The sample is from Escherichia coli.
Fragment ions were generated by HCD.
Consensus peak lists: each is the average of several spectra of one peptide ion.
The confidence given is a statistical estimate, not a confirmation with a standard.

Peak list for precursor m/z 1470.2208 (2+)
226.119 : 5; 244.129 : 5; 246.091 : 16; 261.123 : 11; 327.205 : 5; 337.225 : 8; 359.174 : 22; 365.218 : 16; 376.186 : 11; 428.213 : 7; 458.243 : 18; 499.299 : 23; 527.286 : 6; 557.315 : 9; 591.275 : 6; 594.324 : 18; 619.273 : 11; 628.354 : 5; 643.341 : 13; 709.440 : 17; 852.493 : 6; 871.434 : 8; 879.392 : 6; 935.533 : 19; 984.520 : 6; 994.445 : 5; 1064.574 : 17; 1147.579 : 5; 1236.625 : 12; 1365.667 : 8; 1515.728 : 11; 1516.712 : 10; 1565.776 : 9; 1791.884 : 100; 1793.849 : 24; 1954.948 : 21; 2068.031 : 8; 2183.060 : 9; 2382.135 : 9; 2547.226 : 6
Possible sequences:
1) MNIVVAQ(deam)DLYPESLEGDEPEPLPQVR (prob. 99%)
PTMs: deamidation on Q7
Formula: C129H203N31O45S
Theoretical neutral mass: 2938.4270 Da
Intensity explained: 63%
Protein's organism: Escherichia coli
Explained peaks:
226.119 : 5 (int(PQ)); 244.129 : 5 (n/a); 246.091 : 16 (b2); 261.123 : 11 (int(YP)); 327.205 : 5 (int(NIV)); 337.225 : 8 (n/a); 359.174 : 22 (b3); 365.218 : 16 (n/a); 376.186 : 11 (n/a); 428.213 : 7 (n/a); 458.243 : 18 (b4); 499.299 : 23 (y4); 527.286 : 6 (n/a); 557.315 : 9 (b5); 591.275 : 6 (n/a); 594.324 : 18 (n/a); 619.273 : 11 (n/a); 628.354 : 5 (b6); 643.341 : 13 (n/a); 709.440 : 17 (y6); 852.493 : 6 (n/a); 871.434 : 8 (n/a); 879.392 : 6 (n/a); 935.533 : 19 (y8); 984.520 : 6 (n/a); 994.445 : 5 (n/a); 1064.574 : 17 (y9); 1147.579 : 5 (n/a); 1236.625 : 12 (y11); 1365.667 : 8 (y12); 1515.728 : 11 (n/a); 1516.712 : 10 (n/a); 1565.776 : 9 (y14); 1791.884 : 100 (y16); 1793.849 : 24 (n/a); 1954.948 : 21 (y17); 2068.031 : 8 (y18); 2183.060 : 9 (y19); 2382.135 : 9 (n/a); 2547.226 : 6 (n/a)